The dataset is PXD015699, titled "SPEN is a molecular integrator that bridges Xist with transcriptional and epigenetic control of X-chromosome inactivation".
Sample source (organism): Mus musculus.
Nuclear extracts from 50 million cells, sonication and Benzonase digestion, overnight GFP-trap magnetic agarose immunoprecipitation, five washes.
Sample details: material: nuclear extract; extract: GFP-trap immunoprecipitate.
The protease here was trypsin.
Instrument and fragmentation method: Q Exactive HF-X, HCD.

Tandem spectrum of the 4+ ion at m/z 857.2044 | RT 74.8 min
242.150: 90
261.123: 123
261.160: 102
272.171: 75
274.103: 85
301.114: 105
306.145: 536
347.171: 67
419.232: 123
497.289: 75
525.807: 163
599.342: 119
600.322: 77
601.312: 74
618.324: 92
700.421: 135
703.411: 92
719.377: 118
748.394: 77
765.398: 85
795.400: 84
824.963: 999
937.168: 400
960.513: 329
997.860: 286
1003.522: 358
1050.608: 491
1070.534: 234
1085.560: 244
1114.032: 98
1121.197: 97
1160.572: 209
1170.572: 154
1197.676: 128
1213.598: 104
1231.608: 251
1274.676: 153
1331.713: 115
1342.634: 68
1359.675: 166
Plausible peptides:
- SAFLQAFLGNSLGEARDPPEKFPLHTINTVR (90%)
Calculated monoisotopic mass: 3424.7892 Da
Mass error: -0.2 ppm
Bond coverage: 9 of 30
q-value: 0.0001
Neutral mass: 3424.788 Da
Stretches of unproven order: S1-F3, Q5-A6, G9-D17, P18-K21, P23-H25, T26-R31
What each peak is:
- internal LQ, 242.150
- internal FL, 261.160
- b3, 306.145
- internal QAF, 347.171
- b4, 419.232
- y9(2+), 525.807
- y10(2+), 599.342
- b6, 618.324
- y6, 703.411
- b7, 765.398
- y14(2+), 824.963
- y9, 1050.608
- y10, 1197.676
- y23(2+), 1274.676